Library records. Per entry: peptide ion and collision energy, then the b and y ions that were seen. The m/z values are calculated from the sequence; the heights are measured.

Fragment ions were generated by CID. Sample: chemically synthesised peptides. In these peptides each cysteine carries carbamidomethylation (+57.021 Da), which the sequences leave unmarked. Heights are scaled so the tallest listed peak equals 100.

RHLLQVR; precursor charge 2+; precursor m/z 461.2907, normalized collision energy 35
mz 175.119 | abundance 25 | ion y1
mz 258.169 | abundance 4 | ion y4 2+
mz 274.187 | abundance 16 | ion y2
mz 294.167 | abundance 5 | ion b2
mz 324.701 | abundance 5 | ion b5 2+
mz 374.235 | abundance 14 | ion b6 2+
mz 383.240 | abundance 100 | ion y6 2+
mz 402.246 | abundance 15 | ion y3
mz 407.251 | abundance 17 | ion b3
mz 515.330 | abundance 4 | ion y4
mz 520.335 | abundance 7 | ion b4
mz 628.414 | abundance 13 | ion y5
mz 648.394 | abundance 27 | ion b5
mz 747.462 | abundance 17 | ion b6
mz 765.473 | abundance 23 | ion y6

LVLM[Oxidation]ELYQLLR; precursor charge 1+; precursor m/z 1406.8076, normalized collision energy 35
mz 401.287 | abundance 2 | ion y3
mz 473.279 | abundance 2 | ion b4
mz 529.346 | abundance 3 | ion y4
mz 602.322 | abundance 5 | ion b5
mz 692.409 | abundance 5 | ion y5
mz 715.406 | abundance 10 | ion b6
mz 805.493 | abundance 100 | ion y6
mz 878.469 | abundance 11 | ion b7
mz 934.536 | abundance 20 | ion y7
mz 1006.528 | abundance 20 | ion b8
mz 1081.571 | abundance 3 | ion y8
mz 1119.612 | abundance 56 | ion b9
mz 1194.655 | abundance 9 | ion y9
mz 1232.696 | abundance 15 | ion b10
mz 1293.724 | abundance 3 | ion y10

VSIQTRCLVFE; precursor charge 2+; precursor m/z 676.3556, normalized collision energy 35
mz 295.129 | abundance 50 | ion y2
mz 300.192 | abundance 1 | ion b3
mz 343.203 | abundance 1 | ion b6 2+
mz 394.197 | abundance 5 | ion y3
mz 412.210 | abundance 1 | ion y6 2+
mz 423.219 | abundance 1 | ion b7 2+
mz 428.250 | abundance 2 | ion b4
mz 479.761 | abundance 5 | ion b8 2+
mz 507.281 | abundance 2 | ion y4
mz 526.763 | abundance 1 | ion y8 2+
mz 529.295 | abundance 17 | ion b9 2+
mz 529.298 | abundance 17 | ion b5
mz 583.305 | abundance 7 | ion y9 2+
mz 602.829 | abundance 37 | ion b10 2+
mz 626.821 | abundance 1 | ion y10 2+
mz 667.312 | abundance 15 | ion y5
mz 685.399 | abundance 5 | ion b6
mz 823.413 | abundance 2 | ion y6
mz 845.430 | abundance 2 | ion b7
mz 924.461 | abundance 5 | ion y7
mz 958.514 | abundance 20 | ion b8
mz 1052.519 | abundance 4 | ion y8
mz 1057.582 | abundance 100 | ion b9
mz 1165.603 | abundance 1 | ion y9
mz 1204.651 | abundance 3 | ion b10
mz 1252.635 | abundance 1 | ion y10

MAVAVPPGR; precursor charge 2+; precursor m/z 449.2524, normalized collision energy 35
mz 175.119 | abundance 3 | ion y1
mz 203.085 | abundance 4 | ion b2
mz 213.627 | abundance 1 | ion y4 2+
mz 232.140 | abundance 1 | ion y2
mz 263.161 | abundance 6 | ion y5 2+
mz 302.153 | abundance 12 | ion b3
mz 329.193 | abundance 1 | ion y3
mz 348.214 | abundance 13 | ion y7 2+
mz 373.190 | abundance 21 | ion b4
mz 383.732 | abundance 3 | ion y8 2+
mz 426.246 | abundance 100 | ion y4
mz 472.259 | abundance 68 | ion b5
mz 525.314 | abundance 14 | ion y5
mz 569.312 | abundance 1 | ion b6
mz 596.352 | abundance 17 | ion y6
mz 666.364 | abundance 1 | ion b7
mz 695.420 | abundance 7 | ion y7
mz 723.386 | abundance 1 | ion b8
mz 766.457 | abundance 1 | ion y8